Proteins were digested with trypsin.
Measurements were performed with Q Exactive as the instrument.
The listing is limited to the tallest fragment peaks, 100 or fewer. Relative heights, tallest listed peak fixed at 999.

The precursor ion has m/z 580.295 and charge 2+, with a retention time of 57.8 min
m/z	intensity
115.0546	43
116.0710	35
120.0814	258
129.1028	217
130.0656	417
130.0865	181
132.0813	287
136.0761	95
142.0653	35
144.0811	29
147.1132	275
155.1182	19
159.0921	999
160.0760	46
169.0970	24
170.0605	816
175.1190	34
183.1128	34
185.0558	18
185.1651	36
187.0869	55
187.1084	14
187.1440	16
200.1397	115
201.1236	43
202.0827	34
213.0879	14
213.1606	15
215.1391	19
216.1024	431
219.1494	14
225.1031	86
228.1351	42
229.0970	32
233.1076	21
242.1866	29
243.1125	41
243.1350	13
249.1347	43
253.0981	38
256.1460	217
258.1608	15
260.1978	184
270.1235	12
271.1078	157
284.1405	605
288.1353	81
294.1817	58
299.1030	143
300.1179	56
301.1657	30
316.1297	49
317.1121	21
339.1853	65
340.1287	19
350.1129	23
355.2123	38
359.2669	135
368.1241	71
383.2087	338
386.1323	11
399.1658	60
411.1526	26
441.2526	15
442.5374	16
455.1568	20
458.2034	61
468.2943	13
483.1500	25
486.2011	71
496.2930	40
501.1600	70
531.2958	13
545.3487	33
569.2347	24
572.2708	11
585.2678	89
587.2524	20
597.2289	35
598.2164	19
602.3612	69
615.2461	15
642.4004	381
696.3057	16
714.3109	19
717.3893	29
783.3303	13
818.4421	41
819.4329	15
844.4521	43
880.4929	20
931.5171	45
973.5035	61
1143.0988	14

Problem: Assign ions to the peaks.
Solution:
y_1+ +K: 147.11
y_2+ +L: 260.20
y_3+ +V: 359.27
y_4+ +W: 545.35
y_5+ +P: 642.40
y_7+ +SD: 844.45
y_8+ +E: 973.50
b_2+ +WE: 316.13
b_5+ +SDP: 615.25
y_1-H2O+: 129.10
y_1-NH3+: 130.09
y_2-H2O+: 242.19
b_5-H2O+: 597.23
a_2+: 288.14
a_5+: 587.25
SDP internal: 300.12
PWV internal: 383.21
DPW internal: 399.17
SDPW internal: 486.20
PWVL internal: 496.29
Imm-W: 159.09

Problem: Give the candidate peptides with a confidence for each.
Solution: WESDPWVLK
Conf.: very high